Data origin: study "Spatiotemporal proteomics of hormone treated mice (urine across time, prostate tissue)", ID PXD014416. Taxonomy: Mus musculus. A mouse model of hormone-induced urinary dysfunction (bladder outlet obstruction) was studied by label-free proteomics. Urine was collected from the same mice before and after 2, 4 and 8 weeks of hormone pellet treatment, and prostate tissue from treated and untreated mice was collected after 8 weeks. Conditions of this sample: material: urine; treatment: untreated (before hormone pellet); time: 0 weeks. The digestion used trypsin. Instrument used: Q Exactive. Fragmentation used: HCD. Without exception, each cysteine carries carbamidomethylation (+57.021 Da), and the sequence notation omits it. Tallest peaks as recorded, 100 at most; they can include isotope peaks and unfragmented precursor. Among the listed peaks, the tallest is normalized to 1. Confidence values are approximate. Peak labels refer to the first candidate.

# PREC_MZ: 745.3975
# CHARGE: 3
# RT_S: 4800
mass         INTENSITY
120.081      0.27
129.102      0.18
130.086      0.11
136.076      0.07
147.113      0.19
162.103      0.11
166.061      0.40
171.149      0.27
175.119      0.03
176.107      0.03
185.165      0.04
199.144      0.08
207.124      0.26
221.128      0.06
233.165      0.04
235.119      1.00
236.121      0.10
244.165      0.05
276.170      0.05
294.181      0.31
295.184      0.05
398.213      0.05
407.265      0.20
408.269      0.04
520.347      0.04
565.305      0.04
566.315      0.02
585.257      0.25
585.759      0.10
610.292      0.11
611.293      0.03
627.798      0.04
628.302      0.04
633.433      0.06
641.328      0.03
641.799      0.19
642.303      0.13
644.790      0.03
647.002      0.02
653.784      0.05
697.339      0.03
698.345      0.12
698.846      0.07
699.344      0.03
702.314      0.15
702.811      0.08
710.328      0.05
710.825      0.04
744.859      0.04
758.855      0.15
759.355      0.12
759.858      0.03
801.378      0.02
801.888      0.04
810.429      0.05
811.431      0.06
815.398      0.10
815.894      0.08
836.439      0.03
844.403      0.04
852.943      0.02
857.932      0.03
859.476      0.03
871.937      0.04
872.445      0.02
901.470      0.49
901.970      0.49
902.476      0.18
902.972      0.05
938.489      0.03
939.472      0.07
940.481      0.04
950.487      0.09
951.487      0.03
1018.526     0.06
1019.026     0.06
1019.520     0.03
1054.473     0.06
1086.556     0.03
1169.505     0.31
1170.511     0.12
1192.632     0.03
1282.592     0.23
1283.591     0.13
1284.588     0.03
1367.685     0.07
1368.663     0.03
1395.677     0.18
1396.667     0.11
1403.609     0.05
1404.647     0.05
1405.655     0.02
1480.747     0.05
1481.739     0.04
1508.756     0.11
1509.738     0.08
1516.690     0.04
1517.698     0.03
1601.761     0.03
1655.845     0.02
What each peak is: 147.11 is y1 +K | 294.18 is y2 +F | 407.27 is y3 +L | 520.35 is y4 +I | 633.43 is y5 +L | 852.94 is y15^2 | 901.47 is y16^2 +P | 647.00 is y17^3 +H | 1018.53 is y18^2 +P | 199.14 is b2 +VV | 1601.76 is b15 | 801.38 is b15^2 | 129.10 is y1-H2O | 130.09 is y1-NH3 | 276.17 is y2-H2O | 171.15 is a2 | 398.21 is int(PGSR) | 610.29 is int(PGSRPD) | 120.08 is F immonium | 295.18 is y2 M+1 | 408.27 is y3 M+1 | 611.29 is int(PGSRPD) M+1 | 901.97 is y16^2 M+1 | 902.48 is y16^2 M+2 | 902.97 is y16^2 M+3 | 1019.03 is y18^2 M+1 | 1019.52 is y18^2 M+2
Top candidate: VVPHPGSRPDSLEDDLILFK, 99%
Mods: none
Formula: C101H160N26O31
Precursor error: -1.6 ppm
Backbone bonds with an ion: 9 of 19
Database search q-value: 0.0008
Source protein: Complement factor D (Cfd, P03953)
Position in protein: 101-120
Neutral mass: 2233.171 Da
Order not fixed by the main ion series: G6-D15